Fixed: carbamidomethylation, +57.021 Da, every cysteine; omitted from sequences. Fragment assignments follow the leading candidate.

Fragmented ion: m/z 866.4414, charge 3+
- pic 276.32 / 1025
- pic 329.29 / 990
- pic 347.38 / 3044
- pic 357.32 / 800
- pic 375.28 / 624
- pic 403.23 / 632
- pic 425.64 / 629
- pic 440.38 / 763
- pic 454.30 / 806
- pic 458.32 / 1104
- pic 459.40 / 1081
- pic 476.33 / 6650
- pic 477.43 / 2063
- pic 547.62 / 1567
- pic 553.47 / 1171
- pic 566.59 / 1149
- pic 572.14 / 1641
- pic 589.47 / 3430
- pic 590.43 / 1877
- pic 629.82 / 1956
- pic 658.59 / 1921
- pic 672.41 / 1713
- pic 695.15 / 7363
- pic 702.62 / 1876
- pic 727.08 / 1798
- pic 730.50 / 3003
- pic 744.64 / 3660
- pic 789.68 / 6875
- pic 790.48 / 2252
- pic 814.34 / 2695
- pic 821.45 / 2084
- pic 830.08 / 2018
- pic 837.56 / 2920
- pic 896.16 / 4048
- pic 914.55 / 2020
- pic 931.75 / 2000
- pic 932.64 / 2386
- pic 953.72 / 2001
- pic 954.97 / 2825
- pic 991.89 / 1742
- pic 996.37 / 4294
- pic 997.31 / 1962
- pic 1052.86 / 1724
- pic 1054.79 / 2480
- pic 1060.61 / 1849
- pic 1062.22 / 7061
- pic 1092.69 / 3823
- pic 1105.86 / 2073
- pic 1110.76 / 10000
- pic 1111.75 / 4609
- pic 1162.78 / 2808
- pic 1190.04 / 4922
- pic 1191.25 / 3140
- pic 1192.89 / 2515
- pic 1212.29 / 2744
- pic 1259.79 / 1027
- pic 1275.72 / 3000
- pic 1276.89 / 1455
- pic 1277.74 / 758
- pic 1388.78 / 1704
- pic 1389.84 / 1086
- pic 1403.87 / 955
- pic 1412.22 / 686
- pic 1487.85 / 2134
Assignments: y2 = 276.32; y3 = 347.38; y4 = 476.33; y5 = 589.47; y6 = 702.62; y7 = 789.68; y10 = 1110.76; b7 = 672.41; b9 = 932.64; b10 = 1060.61; b12 = 1275.72; b13 = 1388.78; b13++ = 695.15; b14 = 1487.85; b14++ = 744.64; b23++ = 1212.29; y3-H2O = 329.29; y10-H2O = 1092.69; b9-H2O = 914.55; b17-H2O++ = 896.16; b19-H2O++ = 996.37; b20-H2O++ = 1052.86; y4 isotope = 477.43; y7 isotope = 790.48; y10 isotope = 1111.75; b12 isotope = 1276.89; b13 isotope = 1389.84
ID: SIDGPSDFIQTNIVGTYSLLEATR
Chance of being right: 99%
Modified residues: none
Formula: C114H181N29O40
Theoretical neutral mass: 2596.3021 Da
Error: +0.1 ppm
Bond coverage: 13 of 23
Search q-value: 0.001
Stretches of unproven order: S1-D7, F8-I9, T11-N12, G15-Y17

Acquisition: Protease: trypsin. Instrument: LTQ Orbitrap Velos. Fragment masses are of low resolution, good to about 0.5 m/z.